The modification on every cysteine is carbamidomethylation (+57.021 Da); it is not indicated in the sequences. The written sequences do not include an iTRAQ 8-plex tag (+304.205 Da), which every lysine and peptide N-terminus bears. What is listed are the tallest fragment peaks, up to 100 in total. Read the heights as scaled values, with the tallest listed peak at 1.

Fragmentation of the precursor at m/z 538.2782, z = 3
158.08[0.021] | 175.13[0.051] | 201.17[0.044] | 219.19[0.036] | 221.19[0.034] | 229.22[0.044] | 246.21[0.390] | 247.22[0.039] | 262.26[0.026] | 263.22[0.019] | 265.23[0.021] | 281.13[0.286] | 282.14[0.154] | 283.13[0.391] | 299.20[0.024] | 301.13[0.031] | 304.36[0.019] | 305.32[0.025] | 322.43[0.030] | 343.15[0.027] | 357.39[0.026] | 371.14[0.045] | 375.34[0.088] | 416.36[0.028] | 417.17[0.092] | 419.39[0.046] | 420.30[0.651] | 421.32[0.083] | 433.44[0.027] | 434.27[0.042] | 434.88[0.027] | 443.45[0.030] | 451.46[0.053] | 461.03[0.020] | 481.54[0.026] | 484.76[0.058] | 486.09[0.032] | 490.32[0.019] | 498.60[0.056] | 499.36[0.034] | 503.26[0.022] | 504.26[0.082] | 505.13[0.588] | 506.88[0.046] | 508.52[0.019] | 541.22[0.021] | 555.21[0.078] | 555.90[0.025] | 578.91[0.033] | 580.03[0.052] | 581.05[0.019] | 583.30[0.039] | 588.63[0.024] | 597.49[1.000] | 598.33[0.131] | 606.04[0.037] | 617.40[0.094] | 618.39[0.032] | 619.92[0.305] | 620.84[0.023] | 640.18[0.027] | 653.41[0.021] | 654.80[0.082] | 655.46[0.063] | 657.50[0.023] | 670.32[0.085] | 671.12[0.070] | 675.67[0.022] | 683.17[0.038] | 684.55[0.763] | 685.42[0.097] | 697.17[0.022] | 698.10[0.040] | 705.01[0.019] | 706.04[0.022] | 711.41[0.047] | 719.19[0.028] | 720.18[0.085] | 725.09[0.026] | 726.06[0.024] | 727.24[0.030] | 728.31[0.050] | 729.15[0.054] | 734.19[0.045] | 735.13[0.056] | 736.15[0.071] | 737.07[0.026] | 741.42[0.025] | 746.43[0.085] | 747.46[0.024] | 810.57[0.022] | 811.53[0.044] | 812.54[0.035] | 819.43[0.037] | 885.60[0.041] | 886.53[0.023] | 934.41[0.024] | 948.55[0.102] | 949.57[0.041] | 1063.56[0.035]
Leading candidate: DYQRELEEAR
Match probability: 0.99
Mods: only the fixed ones
Calculated mass: 1611.8160 Da
Intensity explained: 46%
Bonds covered: 9 of 9
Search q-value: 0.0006
Peak assignments:
ion	m/z
y1	175.13
y2	246.21
y3	375.34
y4	504.26
y5	617.40
y6	746.43
y9^2+	597.49
b1	420.30
b2	583.30
b3	711.41
b7^2+	619.92
b8^2+	684.55
b9^2+	720.18
y2-17	229.22
b1 isotope	421.32
y5 isotope	618.39
y6 isotope	747.46

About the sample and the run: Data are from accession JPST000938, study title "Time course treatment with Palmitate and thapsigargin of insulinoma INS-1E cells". The biological source of the sample is Rattus rattus. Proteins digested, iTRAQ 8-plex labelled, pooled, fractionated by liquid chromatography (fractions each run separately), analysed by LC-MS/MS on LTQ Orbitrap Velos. Sample conditions: material: INS-1E insulinoma cells; strain: INS-1E. The proteins had been digested by trypsin. Peptides were fragmented with CID and the spectra were recorded on LTQ Orbitrap Velos. Fragment m/z values are accurate only to about 0.5.